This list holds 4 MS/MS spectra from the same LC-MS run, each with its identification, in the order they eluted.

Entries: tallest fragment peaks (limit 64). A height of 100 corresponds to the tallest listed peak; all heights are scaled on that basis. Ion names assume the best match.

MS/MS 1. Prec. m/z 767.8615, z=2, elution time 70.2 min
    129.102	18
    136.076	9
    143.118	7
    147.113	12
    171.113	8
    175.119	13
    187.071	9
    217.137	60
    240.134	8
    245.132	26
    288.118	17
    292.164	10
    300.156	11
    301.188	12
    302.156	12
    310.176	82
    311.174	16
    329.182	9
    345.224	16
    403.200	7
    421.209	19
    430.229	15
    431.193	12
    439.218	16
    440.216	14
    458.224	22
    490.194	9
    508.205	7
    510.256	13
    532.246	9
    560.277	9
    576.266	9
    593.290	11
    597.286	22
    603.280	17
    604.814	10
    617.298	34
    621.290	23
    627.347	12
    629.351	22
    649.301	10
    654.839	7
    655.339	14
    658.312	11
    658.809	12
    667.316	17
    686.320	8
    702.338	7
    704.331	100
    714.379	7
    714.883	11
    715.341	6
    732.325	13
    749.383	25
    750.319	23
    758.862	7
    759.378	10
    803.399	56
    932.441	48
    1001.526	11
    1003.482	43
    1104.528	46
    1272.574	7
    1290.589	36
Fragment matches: 129.102: y1-H2O, 143.118: LG-CO internal, 147.113: y1, 171.113: LG internal, 187.071: GE internal, 217.137: a2, 245.132: b2, 288.118: GET internal, 300.156: LGE internal, 302.156: b3, 403.200: a4, 431.193: b4, 532.246: b5, 560.277: y8, 603.280: b6, 617.298: y9, 686.320: y10-H2O, 702.338: y17 2+, 704.331: y10, 732.325: b7, 758.862: p-H2O 2+, 803.399: y11, 932.441: y12, 1003.482: y13, 1104.528: y14, 1272.574: y16-H2O, 1290.589: y16
Peptide candidates: {"MLGETAEVSGGGGGGGAK": "firm"}

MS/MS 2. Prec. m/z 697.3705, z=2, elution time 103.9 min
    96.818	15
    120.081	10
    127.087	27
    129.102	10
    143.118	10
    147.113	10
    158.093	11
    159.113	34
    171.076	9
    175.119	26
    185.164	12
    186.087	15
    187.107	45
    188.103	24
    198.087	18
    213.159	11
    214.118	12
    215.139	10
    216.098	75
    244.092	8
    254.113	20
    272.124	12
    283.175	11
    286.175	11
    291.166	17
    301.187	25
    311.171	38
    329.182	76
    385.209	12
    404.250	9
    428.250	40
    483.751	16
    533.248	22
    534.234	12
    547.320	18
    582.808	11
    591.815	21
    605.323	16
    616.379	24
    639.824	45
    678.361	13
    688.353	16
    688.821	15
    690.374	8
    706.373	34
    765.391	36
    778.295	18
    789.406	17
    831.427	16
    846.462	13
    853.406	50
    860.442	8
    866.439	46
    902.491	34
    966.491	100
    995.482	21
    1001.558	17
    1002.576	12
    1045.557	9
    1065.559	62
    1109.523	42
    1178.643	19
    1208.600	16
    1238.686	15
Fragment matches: 129.102: y1-H2O, 147.113: y1, 185.164: LV-CO internal, 188.103: a2, 198.087: b2-H2O, 213.159: LV internal, 215.139: TL internal, 216.098: b2, 291.166: y3, 301.187: a3, 311.171: b3-H2O, 329.182: b3, 404.250: y4, 428.250: b4, 483.751: y9 2+, 605.323: y6, 706.373: y7, 789.406: y8-CH4SO, 853.406: y8, 902.491: y9-CH4SO, 966.491: y9, 1001.558: y10-CH4SO, 1065.559: y10, 1178.643: y11
Peptide candidates: {"NTLVIM[+15.9949]TSNIGSK": "firm"}
Probably mixed in: DRFDEDGALISR (2+), giving 175.119: y1, 534.234: b4, 616.379: y6, 778.295: b6, 860.442: y8

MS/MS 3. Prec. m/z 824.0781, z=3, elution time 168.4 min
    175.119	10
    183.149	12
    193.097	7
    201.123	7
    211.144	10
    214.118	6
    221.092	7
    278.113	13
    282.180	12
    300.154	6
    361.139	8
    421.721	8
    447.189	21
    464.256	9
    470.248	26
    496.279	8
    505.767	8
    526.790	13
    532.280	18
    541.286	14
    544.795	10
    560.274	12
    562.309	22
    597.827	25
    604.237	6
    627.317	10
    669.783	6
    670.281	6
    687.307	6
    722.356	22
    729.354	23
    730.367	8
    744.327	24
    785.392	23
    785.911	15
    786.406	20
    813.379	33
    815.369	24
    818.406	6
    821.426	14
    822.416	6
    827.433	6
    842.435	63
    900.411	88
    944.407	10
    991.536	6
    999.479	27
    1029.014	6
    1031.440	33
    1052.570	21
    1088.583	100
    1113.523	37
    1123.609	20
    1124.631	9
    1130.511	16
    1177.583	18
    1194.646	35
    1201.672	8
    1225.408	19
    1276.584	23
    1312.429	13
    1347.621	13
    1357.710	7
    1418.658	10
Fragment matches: 183.149: LP-CO internal, 211.144: LP internal, 214.118: NV internal, 278.113: YN internal, 282.180: PIA internal, 421.721: b7 2+, 464.256: y4, 470.248: b8 2+, 526.790: b9 2+, 562.309: b10 2+, 597.827: b11 2+, 627.317: y5, 729.354: b6, 785.911: b14 2+, 786.406: b14 2+ iso1, 813.379: y7, 818.406: p-NH3 3+, 842.435: b7, 900.411: y8, 999.479: y9, 1052.570: b9, 1113.523: y10, 1123.609: b10, 1194.646: b11, 1276.584: y11, 1347.621: y12, 1357.710: b12, 1418.658: y13
Peptide candidates: {"LRNESELPIAAYNVSGEYSMVK": "firm"}

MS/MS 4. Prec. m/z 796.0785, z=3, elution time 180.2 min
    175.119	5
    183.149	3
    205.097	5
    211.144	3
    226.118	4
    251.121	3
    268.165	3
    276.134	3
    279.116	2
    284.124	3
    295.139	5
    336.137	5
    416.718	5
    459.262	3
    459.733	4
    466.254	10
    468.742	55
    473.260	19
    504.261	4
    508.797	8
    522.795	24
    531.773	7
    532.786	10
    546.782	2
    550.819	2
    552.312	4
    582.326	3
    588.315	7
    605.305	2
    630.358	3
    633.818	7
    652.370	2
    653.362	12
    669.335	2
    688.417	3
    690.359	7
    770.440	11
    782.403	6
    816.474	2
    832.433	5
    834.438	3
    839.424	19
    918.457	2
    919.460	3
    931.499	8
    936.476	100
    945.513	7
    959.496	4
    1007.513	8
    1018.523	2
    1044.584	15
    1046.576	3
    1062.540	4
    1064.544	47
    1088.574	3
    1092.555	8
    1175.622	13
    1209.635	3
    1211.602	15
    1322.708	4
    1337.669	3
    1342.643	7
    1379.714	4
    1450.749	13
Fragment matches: 175.119: y1, 183.149: a2, 205.097: FG internal, 211.144: b2, 226.118: GAP internal, 251.121: MF-CO internal, 268.165: b3, 276.134: FGA internal, 279.116: MF internal, 284.124: PGE internal, 336.137: MFG internal, 459.733: y8-H2O 2+, 468.742: y8 2+, 473.260: b9 2+, 504.261: y9 2+, 522.795: b10 2+, 552.312: y4, 588.315: b11 2+, 653.362: y5, 688.417: b7, 690.359: b13 2+, 782.403: y6, 816.474: b8, 839.424: y7, 919.460: y8-NH3, 936.476: y8, 945.513: b9, 1007.513: y9, 1044.584: b10, 1064.544: y10, 1175.622: b11, 1211.602: y11, 1342.643: y12, 1379.714: b13, 1450.749: b14
Peptide candidates: {"LPGLVAHQEVMFGAPGETYTLR": "firm"}

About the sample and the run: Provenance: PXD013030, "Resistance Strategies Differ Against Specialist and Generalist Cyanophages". Sample conditions: organism: Synechococcus; treatment: uninfected. The peptides come from proteins digested with trypsin. Mass spectrometer Q Exactive, fragmentation HCD.